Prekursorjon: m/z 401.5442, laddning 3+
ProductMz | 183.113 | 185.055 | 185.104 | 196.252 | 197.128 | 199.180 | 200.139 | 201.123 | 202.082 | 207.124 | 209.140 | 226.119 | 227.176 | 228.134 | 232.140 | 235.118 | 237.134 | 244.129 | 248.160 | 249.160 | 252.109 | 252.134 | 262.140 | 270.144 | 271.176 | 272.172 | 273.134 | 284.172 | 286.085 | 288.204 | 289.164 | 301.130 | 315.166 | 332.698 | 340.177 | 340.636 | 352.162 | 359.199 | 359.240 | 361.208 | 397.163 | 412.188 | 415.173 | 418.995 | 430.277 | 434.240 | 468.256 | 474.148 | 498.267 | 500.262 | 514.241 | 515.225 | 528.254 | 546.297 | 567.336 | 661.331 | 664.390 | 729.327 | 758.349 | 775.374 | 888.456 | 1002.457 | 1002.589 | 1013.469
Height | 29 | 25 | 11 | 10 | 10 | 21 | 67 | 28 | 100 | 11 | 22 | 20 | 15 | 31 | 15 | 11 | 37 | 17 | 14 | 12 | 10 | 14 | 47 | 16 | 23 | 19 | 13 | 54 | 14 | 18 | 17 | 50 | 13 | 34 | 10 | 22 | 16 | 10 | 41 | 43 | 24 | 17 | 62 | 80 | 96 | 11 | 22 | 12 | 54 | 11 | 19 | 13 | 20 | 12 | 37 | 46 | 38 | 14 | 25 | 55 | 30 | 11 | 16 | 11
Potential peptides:
1) LSNLNYHVDK | 99%
Modifications: none
Chemical formula: C53H83N15O17
Calculated monoisotopic mass: 1201.6091 Da
Precursor mass error: +1.4 ppm
Source protein: Probable glycine dehydrogenase (decarboxylating) subunit 2 (gcvPB, Q8KAN3)
Position in protein: 60-69
Species: Chlorobaculum tepidum
Measured neutral mass: 1201.611 Da
Stretches of unproven order: L1-S2, D9-K10
Assignments: 415.173 (NYH internal) | 775.374 (y6) | 498.267 (y4) | 262.140 (y2) | 661.331 (y5) | 361.208 (y3) | 888.456 (y7) | 183.113 (b2-H2O) | 201.123 (b2) | 758.349 (y6-NH3) | 528.254 (LNYH internal) | 514.241 (NYHV internal) | 244.129 (y2-H2O) | 352.162 (HVD internal) | 315.166 (b3) | 515.225 (YHVD internal)

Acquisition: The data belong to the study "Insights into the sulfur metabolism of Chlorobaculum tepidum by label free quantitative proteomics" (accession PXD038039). Species: Chlorobaculum tepidum TLS. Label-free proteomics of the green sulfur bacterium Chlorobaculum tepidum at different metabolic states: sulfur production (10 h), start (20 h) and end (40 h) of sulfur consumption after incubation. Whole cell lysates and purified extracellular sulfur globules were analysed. Sample conditions: material: whole cell lysate; time: 40 hours post incubation. Protease: trypsin. Peptide fragmentation: HCD.